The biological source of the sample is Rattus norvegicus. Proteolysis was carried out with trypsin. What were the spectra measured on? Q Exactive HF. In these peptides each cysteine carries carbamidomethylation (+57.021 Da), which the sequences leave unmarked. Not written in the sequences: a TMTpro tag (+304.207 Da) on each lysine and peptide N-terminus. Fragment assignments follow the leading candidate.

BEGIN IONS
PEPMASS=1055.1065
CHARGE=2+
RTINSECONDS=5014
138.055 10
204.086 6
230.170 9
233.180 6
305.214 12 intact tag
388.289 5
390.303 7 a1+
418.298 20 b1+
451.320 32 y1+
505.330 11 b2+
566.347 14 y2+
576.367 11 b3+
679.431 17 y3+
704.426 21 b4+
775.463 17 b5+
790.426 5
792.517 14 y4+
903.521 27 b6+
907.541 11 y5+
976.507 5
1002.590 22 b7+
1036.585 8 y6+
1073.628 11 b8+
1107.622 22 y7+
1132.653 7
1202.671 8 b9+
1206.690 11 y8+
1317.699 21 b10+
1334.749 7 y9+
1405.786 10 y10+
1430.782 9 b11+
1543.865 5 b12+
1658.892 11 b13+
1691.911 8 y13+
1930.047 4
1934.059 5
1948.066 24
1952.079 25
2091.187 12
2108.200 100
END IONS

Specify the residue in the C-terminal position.
K = lysine.

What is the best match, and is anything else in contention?
LSAQAQVAEDILDK (prob. 99%)